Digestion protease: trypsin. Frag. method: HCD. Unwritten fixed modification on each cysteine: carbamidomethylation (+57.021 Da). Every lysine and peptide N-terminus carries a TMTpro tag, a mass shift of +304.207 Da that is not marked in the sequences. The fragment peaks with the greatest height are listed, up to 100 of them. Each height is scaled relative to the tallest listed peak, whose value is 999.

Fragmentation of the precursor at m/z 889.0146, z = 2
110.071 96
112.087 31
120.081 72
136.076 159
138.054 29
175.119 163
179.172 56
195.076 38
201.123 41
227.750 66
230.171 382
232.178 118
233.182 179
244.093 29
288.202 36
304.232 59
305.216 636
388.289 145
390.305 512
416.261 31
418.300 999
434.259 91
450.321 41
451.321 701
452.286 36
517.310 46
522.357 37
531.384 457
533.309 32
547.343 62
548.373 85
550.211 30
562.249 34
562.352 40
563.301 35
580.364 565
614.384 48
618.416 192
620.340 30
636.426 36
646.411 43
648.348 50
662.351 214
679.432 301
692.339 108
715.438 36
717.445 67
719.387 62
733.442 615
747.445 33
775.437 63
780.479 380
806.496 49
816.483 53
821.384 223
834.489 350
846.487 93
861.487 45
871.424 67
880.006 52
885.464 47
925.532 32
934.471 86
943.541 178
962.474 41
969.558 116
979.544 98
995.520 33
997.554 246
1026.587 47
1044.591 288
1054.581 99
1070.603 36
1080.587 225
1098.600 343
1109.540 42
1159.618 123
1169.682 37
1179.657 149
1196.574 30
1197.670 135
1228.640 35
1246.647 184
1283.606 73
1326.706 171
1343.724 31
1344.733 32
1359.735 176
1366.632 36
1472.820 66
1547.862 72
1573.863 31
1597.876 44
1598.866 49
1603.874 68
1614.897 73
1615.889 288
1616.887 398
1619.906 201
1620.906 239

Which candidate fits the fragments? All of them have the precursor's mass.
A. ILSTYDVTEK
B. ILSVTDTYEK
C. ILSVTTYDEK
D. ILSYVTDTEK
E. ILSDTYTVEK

Choice E, ILSDTYTVEK.

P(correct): 99%
Annotated peaks: 136.076 (Y immonium); 201.123 (int LS); 305.216 (cleaved tag); 390.305 (a1); 418.300 (b1); 451.321 (y1); 531.384 (b2); 562.352 (y2-H2O); 580.364 (y2); 618.416 (b3); 679.432 (y3); 715.438 (b4-H2O); 733.442 (b4); 780.479 (y4); 806.496 (a5); 816.483 (b5-H2O); 834.489 (b5); 880.006 (precursor-H2O²⁺); 925.532 (y5-H2O); 943.541 (y5); 969.558 (a6); 979.544 (b6-H2O); 997.554 (b6); 1026.587 (y6-H2O); 1044.591 (y6); 1070.603 (a7); 1080.587 (b7-H2O); 1098.600 (b7); 1159.618 (y7); 1169.682 (a8); 1179.657 (b8-H2O); 1197.670 (b8); 1228.640 (y8-H2O); 1246.647 (y8); 1326.706 (b9); 1359.735 (y9)